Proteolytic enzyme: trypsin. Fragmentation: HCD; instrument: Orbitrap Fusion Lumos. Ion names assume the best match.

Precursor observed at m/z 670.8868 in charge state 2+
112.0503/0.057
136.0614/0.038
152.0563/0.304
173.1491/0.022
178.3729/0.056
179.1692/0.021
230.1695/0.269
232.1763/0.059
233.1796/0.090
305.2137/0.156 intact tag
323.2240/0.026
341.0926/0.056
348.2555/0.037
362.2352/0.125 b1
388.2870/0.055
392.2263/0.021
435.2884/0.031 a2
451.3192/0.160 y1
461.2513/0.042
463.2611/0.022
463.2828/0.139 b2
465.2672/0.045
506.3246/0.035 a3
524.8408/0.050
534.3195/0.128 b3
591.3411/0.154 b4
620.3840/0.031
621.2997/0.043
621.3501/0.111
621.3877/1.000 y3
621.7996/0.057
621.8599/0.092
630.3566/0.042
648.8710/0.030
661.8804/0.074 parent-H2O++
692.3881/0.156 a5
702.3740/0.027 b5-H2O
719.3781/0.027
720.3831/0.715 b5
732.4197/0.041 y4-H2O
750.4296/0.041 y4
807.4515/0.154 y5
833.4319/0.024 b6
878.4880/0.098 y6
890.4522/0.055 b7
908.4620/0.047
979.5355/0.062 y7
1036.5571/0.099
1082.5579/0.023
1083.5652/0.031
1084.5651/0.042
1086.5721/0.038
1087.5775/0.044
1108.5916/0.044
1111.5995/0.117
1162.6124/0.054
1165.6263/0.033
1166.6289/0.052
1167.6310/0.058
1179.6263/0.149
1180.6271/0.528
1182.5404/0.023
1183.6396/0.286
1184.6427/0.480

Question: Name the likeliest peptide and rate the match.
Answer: [+304.2071]-GTAGEP[+15.9949]GK[+304.2071]
Confidence: 90%